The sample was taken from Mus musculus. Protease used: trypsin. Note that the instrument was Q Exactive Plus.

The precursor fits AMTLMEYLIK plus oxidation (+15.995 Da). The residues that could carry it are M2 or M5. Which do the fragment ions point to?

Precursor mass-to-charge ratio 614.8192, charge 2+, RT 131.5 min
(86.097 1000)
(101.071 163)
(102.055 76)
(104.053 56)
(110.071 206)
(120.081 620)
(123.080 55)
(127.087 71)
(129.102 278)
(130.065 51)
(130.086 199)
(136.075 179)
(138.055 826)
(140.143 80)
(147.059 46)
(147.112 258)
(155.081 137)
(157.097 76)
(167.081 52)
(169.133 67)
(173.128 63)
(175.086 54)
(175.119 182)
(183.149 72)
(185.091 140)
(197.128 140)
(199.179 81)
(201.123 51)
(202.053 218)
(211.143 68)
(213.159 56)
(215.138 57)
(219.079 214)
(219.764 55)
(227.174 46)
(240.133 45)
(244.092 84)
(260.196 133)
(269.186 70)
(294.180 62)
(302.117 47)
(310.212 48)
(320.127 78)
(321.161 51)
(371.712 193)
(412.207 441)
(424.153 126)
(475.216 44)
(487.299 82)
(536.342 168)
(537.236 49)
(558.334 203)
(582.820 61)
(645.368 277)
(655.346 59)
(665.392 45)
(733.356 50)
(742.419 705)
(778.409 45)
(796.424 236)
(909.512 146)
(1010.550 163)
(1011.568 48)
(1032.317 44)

Agreement with b(2)+ at 219.079, y(6)+ at 796.424 and y(8)+ at 1010.550 is found for M2 but not for M5. The site is M2: AM(ox)TLMEYLIK.

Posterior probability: 0.99
Interpreted peaks: 86.10 = L/I immonium | 129.10 = y(1)-H2O+ | 147.11 = y(1)+ | 796.42 = y(6)+ | 219.08 = b(2)+ | 130.09 = y(1)-NH3+ | 136.08 = Y immonium | 536.34 = y(4)+ | 1010.55 = y(8)+ | 909.51 = y(7)+ | 155.08 = b(2)-CH4SO+ | 260.20 = y(2)+ | 424.15 = int. MEY | 320.13 = b(3)+ | 102.06 = E immonium | 582.82 = prec-CH4SO++ | 104.05 = M immonium | 537.24 = int. LMEY | 302.12 = b(3)-H2O+ | 778.41 = y(6)-H2O+
Probable second peptide in the scan: ILFAQSEPLVPSAGALAR (3+, m/z 614.02): 175.12 = y(1)+ | 227.17 = b(2)+ | 487.30 = y(5)+ | 558.33 = y(6)+ | 645.37 = y(7)+ | 742.42 = y(8)+